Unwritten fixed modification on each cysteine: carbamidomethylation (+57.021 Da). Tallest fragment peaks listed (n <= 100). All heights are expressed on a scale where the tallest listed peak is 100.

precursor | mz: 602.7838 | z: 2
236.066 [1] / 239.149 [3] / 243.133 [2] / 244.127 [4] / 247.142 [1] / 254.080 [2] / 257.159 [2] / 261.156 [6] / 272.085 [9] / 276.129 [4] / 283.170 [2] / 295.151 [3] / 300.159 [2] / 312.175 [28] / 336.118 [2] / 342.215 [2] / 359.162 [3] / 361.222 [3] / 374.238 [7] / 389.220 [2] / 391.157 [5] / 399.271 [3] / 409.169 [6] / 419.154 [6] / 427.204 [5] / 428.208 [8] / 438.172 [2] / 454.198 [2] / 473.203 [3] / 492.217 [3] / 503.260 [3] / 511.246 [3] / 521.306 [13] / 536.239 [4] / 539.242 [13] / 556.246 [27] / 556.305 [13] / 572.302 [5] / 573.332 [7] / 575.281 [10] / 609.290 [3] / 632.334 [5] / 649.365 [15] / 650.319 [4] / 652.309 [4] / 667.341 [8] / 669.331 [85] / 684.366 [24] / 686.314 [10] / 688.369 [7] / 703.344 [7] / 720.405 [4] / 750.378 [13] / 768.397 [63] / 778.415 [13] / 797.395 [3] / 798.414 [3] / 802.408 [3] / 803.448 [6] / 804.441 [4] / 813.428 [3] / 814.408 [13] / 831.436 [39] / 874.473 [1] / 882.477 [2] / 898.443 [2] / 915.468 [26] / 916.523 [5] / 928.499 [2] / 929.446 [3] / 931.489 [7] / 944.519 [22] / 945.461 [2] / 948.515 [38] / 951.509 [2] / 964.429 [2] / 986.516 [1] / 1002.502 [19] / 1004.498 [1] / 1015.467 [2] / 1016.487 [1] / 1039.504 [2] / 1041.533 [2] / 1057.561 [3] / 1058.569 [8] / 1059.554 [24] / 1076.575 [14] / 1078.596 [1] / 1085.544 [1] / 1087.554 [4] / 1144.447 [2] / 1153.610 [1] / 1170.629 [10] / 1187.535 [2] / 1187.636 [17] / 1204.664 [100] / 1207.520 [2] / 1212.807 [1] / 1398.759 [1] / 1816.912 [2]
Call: DSSFVLEDHR - almost certain
Molecular formula: C51H77N15O19
Calculated mass: 1203.5520 Da
Matched intensity: 31%
Cleavages seen: 7 of 9
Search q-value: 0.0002
Taxon: Mus musculus
Precursor neutral mass: 1203.553 Da
Order taken from the database: D1-S2, H9-R10
Peak identities:
669.331 y5
768.397 y6
312.175 y2
556.246 y4
915.468 y7
1002.502 y8
272.085 b3-18
419.154 b4-18
427.204 y3
652.309 y5-17
536.239 b5
295.151 y2-17
898.443 y7-17

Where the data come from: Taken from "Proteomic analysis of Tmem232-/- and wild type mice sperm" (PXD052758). Sample origin: Mus musculus. Experimental condition: material: sperm from caudal epididymis; time: 8 weeks old; multiplexed genotypes: Tmem232 knockout and wild type. Enzyme used for proteolysis: trypsin. Note that the instrument was timsTOF Pro. Peaks come from MaxQuant's processed lists, in which most multiply charged fragments are given as 1+.